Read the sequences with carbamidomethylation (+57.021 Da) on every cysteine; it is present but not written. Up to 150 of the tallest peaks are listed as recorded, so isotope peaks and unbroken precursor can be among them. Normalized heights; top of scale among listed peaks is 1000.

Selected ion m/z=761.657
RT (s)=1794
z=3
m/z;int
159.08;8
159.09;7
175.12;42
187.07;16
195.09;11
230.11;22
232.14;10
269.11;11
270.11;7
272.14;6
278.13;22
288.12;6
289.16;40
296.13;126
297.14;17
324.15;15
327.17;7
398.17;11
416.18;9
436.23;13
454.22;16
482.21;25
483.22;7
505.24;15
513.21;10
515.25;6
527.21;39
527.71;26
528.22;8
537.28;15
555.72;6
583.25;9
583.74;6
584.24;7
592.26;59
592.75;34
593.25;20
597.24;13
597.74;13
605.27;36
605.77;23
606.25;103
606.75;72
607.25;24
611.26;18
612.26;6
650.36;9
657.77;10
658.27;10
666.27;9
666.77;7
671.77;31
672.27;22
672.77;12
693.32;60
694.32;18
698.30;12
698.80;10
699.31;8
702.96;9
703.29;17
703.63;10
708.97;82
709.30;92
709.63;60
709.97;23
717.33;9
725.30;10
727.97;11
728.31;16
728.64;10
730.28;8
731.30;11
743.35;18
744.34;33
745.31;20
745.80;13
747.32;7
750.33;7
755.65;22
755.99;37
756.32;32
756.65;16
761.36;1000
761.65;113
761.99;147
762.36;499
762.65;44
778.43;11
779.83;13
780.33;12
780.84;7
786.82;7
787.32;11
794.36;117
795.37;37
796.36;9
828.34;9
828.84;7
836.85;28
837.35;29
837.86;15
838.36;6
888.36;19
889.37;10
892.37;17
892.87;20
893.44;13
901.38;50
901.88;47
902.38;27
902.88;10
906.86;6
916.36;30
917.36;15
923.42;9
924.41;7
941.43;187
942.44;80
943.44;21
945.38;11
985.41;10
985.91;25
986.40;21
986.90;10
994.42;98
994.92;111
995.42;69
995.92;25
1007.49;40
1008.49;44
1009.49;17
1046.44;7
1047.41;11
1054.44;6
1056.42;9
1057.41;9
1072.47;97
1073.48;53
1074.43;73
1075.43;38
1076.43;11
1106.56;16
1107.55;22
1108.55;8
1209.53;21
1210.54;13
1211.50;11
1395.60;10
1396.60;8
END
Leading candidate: TGHWENYGEHMFTTSSENR (very strong)
Molecular formula: C97H135N29O34S | Theoretical neutral mass: 2281.9447 Da | Intensity explained: 57% | Bonds covered: 16 of 18 | Organism: Photorhabdus laumondii | Measured neutral mass: 2281.949 Da
Labelled peaks:
m/z 941.43: y8
m/z 761.99: precursor(3+) M+1
m/z 296.13: b3
m/z 794.36: y7
m/z 761.65: precursor(3+)
m/z 994.92: y16(2+) M+1
m/z 606.25: b10(2+)
m/z 994.42: y16(2+)
m/z 1072.47: y9
m/z 709.30: y17(3+) M+1
m/z 708.97: y17(3+)
m/z 942.44: y8 M+1
m/z 1074.43: b9
m/z 606.75: b10(2+) M+1
m/z 995.42: y16(2+) M+2
m/z 693.32: y6
m/z 709.63: y17(3+) M+2
m/z 1073.48: y9 M+1
m/z 901.38: y15(2+)
m/z 901.88: y15(2+) M+1
m/z 175.12: y1
m/z 289.16: y2
m/z 1075.43: b9 M+1
m/z 795.37: y7 M+1
m/z 755.99: precursor-17(3+)
m/z 605.27: y10(2+)
m/z 756.32: precursor-17(3+) M+1
m/z 671.77: b11(2+)
m/z 837.35: y14(2+) M+1
m/z 836.85: y14(2+)
m/z 902.38: y15(2+) M+2
m/z 985.91: y16-17(2+)
m/z 995.92: y16(2+) M+3
m/z 482.21: b4
m/z 607.25: b10(2+) M+2
m/z 605.77: y10(2+) M+1
m/z 709.97: y17(3+) M+3
m/z 755.65: precursor-18(3+)
m/z 278.13: b3-18
m/z 672.27: b11(2+) M+1
m/z 986.40: y16-17(2+) M+1
m/z 1209.53: y10
m/z 943.44: y8 M+2
m/z 892.87: y15-17(2+)
m/z 888.36: b7
m/z 694.32: y6 M+1
m/z 611.26: b5
m/z 297.14: b3 M+1
m/z 892.37: y15-18(2+)
m/z 454.22: a4
m/z 728.31: y18(3+) M+1
m/z 756.65: precursor-17(3+) M+2
m/z 324.15: internal HW
m/z 505.24: y4
m/z 837.86: y14(2+) M+2
m/z 597.24: b10-18(2+)
m/z 597.74: b10-18(2+) M+1
m/z 779.83: y13(2+)
m/z 1210.54: y10 M+1
m/z 672.77: b11(2+) M+2
m/z 698.30: y12(2+)
m/z 780.33: y13(2+) M+1
m/z 269.11: internal HM
m/z 945.38: b8
m/z 787.32: b13-17(2+)
m/z 195.09: internal GH
m/z 1076.43: b9 M+2
m/z 727.97: y18(3+)
m/z 985.41: y16-18(2+)
m/z 1395.60: y12
m/z 728.64: y18(3+) M+2
m/z 889.37: b7 M+1
m/z 725.30: b6
m/z 986.90: y16-17(2+) M+2
m/z 698.80: y12(2+) M+1
m/z 902.88: y15(2+) M+3
m/z 796.36: y7 M+2
m/z 1057.41: b9-17
m/z 923.42: y8-18
m/z 1056.42: b9-18
m/z 828.34: y14-17(2+)
m/z 1396.60: y12 M+1
m/z 699.31: y12(2+) M+2
m/z 159.08: b2
m/z 159.09: immonium W
m/z 483.22: b4 M+1
m/z 924.41: y8-17
m/z 786.82: b13-18(2+)
m/z 828.84: y14-17(2+) M+1
m/z 780.84: y13(2+) M+2
m/z 1046.44: a9
m/z 838.36: y14(2+) M+3
m/z 272.14: y2-17
m/z 612.26: b5 M+1
Apparently also in the isolation window: GETQVNDQLTGFGR, charge 2, m/z 761.37; its peaks: b2 187.07, y2 232.14, b3 288.12, b4 416.18, y4 436.23, b5 515.25, y5 537.28, y6 650.36, y7 778.43, y8 893.44, y9 1007.49, y10 1106.56

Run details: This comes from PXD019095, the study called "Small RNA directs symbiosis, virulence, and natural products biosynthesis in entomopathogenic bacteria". The sample was prepared from Photorhabdus laumondii. Enzymatic digestion was performed using trypsin. Mass spectrometer: Q Exactive.